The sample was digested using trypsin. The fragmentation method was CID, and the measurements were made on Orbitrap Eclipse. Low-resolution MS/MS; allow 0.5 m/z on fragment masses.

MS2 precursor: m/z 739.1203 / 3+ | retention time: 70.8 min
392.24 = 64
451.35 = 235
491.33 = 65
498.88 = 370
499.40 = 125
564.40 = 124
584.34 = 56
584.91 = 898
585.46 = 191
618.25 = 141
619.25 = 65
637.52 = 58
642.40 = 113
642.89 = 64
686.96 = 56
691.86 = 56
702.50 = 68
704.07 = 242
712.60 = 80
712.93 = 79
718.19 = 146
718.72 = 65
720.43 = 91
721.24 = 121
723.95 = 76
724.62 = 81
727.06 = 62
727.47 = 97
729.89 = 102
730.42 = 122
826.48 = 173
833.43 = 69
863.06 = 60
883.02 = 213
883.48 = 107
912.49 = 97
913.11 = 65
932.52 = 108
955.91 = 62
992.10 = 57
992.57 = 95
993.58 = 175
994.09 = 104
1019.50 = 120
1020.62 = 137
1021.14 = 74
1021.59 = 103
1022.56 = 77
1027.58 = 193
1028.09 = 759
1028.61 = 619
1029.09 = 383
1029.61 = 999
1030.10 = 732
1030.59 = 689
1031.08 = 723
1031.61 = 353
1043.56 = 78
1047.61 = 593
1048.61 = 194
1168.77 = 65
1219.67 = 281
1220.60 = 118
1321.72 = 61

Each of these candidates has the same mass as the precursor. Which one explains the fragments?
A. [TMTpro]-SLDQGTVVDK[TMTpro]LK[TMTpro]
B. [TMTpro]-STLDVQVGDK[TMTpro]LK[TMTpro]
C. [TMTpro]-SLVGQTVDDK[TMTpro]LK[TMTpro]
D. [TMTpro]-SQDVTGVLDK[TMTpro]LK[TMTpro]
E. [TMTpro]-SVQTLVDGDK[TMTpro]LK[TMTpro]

(E)

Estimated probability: 99%
Fragment ions: y1 at 451.35 | y2 at 564.40 | y3^2 at 498.88 | y5 at 1168.77 | y5^2 at 584.91 | y6^2 at 642.40 | y7^2 at 691.86 | y10^2 at 863.06 | y11^2 at 912.49 | b1 at 392.24 | b2 at 491.33 | b4 at 720.43 | b5 at 833.43 | b6 at 932.52 | b7 at 1047.61 | b9 at 1219.67 | b10^2 at 826.48 | b11^2 at 883.02 | b4-H2O at 702.50 | b7-H2O at 1029.61 | b7 M+1 at 1048.61 | b9 M+1 at 1220.60